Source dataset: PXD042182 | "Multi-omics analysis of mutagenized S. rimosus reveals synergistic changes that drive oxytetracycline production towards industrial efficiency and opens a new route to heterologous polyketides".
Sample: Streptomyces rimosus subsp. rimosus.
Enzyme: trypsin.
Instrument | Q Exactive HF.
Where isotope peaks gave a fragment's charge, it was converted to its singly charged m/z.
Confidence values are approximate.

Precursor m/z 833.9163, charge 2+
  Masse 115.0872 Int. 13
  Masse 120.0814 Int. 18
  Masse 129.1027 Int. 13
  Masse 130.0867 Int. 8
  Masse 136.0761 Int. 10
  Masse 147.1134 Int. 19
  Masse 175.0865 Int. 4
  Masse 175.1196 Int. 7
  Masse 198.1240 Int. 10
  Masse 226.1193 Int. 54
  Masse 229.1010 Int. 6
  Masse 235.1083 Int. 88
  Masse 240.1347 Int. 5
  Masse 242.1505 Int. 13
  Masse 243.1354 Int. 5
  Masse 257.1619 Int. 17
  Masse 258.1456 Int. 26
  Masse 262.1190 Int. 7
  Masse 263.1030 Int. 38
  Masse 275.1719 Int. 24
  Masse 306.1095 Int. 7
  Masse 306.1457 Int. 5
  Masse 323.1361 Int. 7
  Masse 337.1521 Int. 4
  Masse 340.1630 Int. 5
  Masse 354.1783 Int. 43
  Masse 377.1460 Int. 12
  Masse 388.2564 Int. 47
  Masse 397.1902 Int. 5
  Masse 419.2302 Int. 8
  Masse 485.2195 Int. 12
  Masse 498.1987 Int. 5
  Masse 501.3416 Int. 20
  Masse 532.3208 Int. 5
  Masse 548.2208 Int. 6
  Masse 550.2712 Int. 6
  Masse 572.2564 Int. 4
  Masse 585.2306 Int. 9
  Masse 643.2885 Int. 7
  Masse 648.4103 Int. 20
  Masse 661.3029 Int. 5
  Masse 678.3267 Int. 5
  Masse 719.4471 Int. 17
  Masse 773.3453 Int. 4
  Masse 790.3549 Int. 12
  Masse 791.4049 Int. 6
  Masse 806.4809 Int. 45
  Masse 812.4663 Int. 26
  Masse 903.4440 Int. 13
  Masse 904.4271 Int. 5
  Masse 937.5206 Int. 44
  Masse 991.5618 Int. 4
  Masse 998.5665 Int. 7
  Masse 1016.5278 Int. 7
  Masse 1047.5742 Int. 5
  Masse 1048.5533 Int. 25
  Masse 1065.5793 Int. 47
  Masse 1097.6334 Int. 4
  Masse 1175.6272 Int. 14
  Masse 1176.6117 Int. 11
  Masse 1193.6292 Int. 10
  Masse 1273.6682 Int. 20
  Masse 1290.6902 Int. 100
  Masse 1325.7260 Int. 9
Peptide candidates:
- DFNPQQMSAFILQK - 0.99
Modifications: none
Matched intensity: 81%
Bond coverage: 12 of 13
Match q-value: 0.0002
Protein match: Chaperone protein DnaK (dnaK1, A0ABY3Z805)
Position in protein: 85-98
Organism: Streptomyces rimosus
Neutral mass: 1665.818 Da
Residues whose order the peaks leave open: D1-F2
Annotation: 147.1134: y1 +K, 275.1719: y2 +Q, 388.2564: y3 +L, 501.3416: y4 +I, 648.4103: y5 +F, 719.4471: y6 +A, 806.4809: y7 +S, 937.5206: y8 +M, 1065.5793: y9 +Q, 1193.6292: y10 +Q, 1290.6902: y11 +P, 263.1030: b2 +DF, 377.1460: b3 +N, 129.1027: y1-H2O, 130.0867: y1-NH3, 257.1619: y2-H2O, 258.1456: y2-NH3, 1047.5742: y9-H2O, 1048.5533: y9-NH3, 1175.6272: y10-H2O, 1176.6117: y10-NH3, 1273.6682: y11-NH3, 585.2306: b5-NH3, 235.1083: a2, 198.1240: internal-PQ-CO, 226.1193: internal-PQ, 242.1505: internal-LQ, 262.1190: internal-FN, 306.1457: internal-SAF, 340.1630: internal-NPQ, 354.1783: internal-PQQ, 419.2302: internal-SAFI, 485.2195: internal-PQQM, 643.2885: internal-PQQMSA, 120.0814: immonium F